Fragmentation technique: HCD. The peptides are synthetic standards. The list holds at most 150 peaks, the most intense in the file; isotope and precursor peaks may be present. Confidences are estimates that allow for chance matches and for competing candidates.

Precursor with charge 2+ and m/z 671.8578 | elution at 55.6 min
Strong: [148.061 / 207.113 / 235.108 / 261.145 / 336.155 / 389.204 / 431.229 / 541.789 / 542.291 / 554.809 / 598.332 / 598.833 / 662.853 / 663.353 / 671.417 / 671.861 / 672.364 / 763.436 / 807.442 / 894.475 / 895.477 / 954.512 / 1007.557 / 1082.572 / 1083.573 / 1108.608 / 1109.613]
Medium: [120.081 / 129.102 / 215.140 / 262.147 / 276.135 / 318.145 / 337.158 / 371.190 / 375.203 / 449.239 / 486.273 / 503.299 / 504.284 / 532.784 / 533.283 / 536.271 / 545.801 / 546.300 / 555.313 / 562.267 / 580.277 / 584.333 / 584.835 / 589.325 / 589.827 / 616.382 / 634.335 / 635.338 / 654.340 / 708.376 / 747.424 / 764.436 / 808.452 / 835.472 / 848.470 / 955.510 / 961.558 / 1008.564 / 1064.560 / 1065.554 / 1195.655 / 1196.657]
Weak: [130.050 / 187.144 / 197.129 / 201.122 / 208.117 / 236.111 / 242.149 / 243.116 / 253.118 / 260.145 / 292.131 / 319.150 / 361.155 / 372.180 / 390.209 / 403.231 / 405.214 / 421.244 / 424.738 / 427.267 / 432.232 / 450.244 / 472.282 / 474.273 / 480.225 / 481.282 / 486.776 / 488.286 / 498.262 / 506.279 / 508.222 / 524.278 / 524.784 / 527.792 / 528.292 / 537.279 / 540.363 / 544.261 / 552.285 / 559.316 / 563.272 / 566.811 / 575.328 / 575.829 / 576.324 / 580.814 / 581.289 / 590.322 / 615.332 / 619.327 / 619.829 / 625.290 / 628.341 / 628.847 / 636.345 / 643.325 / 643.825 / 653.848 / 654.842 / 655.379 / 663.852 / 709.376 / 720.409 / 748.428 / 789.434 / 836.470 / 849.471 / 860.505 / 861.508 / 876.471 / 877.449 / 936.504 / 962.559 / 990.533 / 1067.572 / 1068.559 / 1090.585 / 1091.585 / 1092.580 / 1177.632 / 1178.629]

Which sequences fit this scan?
SFTLMKVFQLE (prob. 99%)

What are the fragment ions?
* 120.081 = imm(F)
* 130.050 = y1-H2O
* 148.061 = y1
* 187.144 = int. TL-CO
* 197.129 = int. TL-H2O
* 207.113 = a2
* 208.117 = a2 isotope
* 215.140 = int. TL
* 235.108 = b2
* 236.111 = b2 isotope
* 242.149 = int. QL
* 260.145 = int. MK
* 261.145 = y2
* 262.147 = y2 isotope
* 276.135 = int. FQ
* 318.145 = b3-H2O
* 319.150 = b3-H2O isotope
* 336.155 = b3
* 337.158 = b3 isotope
* 371.190 = y3-H2O
* 372.180 = y3-NH3
* 375.203 = int. VFQ
* 389.204 = y3
* 390.209 = y3 isotope
* 421.244 = a4
* 431.229 = b4-H2O
* 432.232 = b4-H2O isotope
* 449.239 = b4
* 450.244 = b4 isotope
* 474.273 = int. TLMK
* 488.286 = int. VFQL
* 503.299 = int. KVFQ
* 504.284 = y8 2+
* 506.279 = int. MKVF
* 532.784 = b9-H2O 2+
* 533.283 = b9-H2O 2+ isotope
* 536.271 = y4
* 537.279 = y4 isotope
* 541.789 = b9 2+
* 542.291 = b9 2+ isotope
* 545.801 = y9-H2O 2+
* 546.300 = y9-H2O 2+ isotope
* 552.285 = a5
* 554.809 = y9 2+
* 555.313 = y9 2+ isotope
* 562.267 = b5-H2O
* 563.272 = b5-H2O isotope
* 580.277 = b5
* 589.325 = b10-H2O 2+
* 589.827 = b10-H2O 2+ isotope
* 598.332 = b10 2+
* 598.833 = b10 2+ isotope
* 619.829 = y10-NH3 2+
* 628.341 = y10 2+
* 628.847 = y10 2+ isotope
* 635.338 = y5
* 636.345 = y5 isotope
* 662.853 = parent-H2O 2+
* 663.353 = parent-H2O 2+ isotope
* 663.852 = parent-H2O 2+ 2nd isotope
* 671.861 = parent 2+
* 672.364 = parent 2+ isotope
* 708.376 = b6
* 709.376 = b6 isotope
* 763.436 = y6
* 764.436 = y6 isotope
* 789.434 = b7-H2O
* 807.442 = b7
* 808.452 = b7 isotope
* 876.471 = y7-H2O
* 877.449 = y7-NH3
* 894.475 = y7
* 895.477 = y7 isotope
* 936.504 = b8-H2O
* 954.512 = b8
* 955.510 = b8 isotope
* 990.533 = y8-NH3
* 1007.557 = y8
* 1008.564 = y8 isotope
* 1064.560 = b9-H2O
* 1082.572 = b9
* 1083.573 = b9 isotope
* 1091.585 = y9-NH3
* 1092.580 = y9-NH3 isotope
* 1108.608 = y9
* 1109.613 = y9 isotope
* 1178.629 = b10-NH3
* 1195.655 = b10
* 1196.657 = b10 isotope

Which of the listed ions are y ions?
y1, y2, y3, y4, y5, y6, y7, y8, y9 and y10.